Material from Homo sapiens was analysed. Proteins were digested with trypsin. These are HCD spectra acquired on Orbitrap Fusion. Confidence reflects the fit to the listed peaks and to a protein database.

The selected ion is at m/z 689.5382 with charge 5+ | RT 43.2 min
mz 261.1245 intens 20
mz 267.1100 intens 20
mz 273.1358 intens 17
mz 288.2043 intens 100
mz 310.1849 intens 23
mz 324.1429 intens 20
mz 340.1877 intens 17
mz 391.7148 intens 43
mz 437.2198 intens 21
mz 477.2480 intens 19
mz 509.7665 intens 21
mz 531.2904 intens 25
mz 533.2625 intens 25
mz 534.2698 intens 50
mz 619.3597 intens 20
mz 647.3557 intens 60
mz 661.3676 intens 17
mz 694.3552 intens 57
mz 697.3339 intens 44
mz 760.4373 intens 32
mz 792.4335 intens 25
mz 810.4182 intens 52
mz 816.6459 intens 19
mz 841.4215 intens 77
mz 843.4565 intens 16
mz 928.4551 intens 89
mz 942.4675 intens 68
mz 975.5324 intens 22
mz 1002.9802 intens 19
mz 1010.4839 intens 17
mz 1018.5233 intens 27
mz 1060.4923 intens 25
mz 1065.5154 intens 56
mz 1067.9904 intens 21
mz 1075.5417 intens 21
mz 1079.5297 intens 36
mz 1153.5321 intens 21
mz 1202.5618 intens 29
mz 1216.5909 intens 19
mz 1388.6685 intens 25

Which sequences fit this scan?
YPIEHGIITNWDDMEKIWHHSFYNELR - 90%

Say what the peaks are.
261.1245 b2
267.1100 internal EH
288.2043 y2
340.1877 internal PIE
437.2198 internal IEHG
477.2480 internal PIEH
531.2904 y4
533.2625 y8++
534.2698 internal PIEHG
647.3557 internal PIEHGI
694.3552 y5
697.3339 b6
810.4182 b7
841.4215 y6
928.4551 y7
1002.9802 y15++
1060.4923 y16++
1065.5154 y8
1153.5321 y17++
1388.6685 y10

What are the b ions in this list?
b2, b6 and b7.

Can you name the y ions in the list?
y2, y4, y5, y6, y7, y8, y10, y15, y16 and y17.

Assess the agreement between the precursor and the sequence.
Referenced to the computed m/z of 689.5311, the error is +10.2 ppm.

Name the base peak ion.
The peak at m/z 288.2043 is assigned to y2, which represents the last 2 residues (LR), charge 1+.